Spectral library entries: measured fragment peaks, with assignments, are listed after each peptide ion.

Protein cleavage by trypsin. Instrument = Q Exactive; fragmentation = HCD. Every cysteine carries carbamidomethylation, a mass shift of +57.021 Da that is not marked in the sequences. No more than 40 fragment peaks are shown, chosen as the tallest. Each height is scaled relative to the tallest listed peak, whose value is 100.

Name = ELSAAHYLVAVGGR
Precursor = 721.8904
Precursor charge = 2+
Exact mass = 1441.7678
1. 101.071(17)
2. 110.072(27) "H immonium"
3. 120.081(20)
4. 127.087(19)
5. 129.102(38)
6. 136.076(29) "Y immonium"
7. 147.113(17)
8. 175.119(33) "y1"
9. 185.165(46) "int LV-CO"
10. 200.139(15)
11. 201.087(15)
12. 207.113(14)
13. 213.160(16) "int LV"
14. 215.139(31) "a2"
15. 228.134(16) "int AVG"
16. 289.162(24) "y3"
17. 312.155(16) "b3-H2O"
18. 459.267(36) "y5"
19. 486.275(44) "y9++"
20. 521.794(15) "y10++"
21. 557.311(17) "y11++"
22. 558.337(25) "y6"
23. 600.829(45) "y12++"
24. 609.300(23) "b6"
25. 648.352(45)
26. 657.371(16) "y13++"
27. 668.860(29)
28. 671.420(52) "y7"
29. 695.349(15)
30. 712.887(100) "p-H2O++"
31. 772.361(18) "b7"
32. 834.482(74) "y8"
33. 867.902(15)
34. 971.542(52) "y9"
35. 974.958(23)
36. 975.456(31)
37. 1031.504(17)
38. 1042.578(19) "y10"
39. 1200.652(15) "y12"
40. 1211.637(20) "b12"
//
Conf.: 99%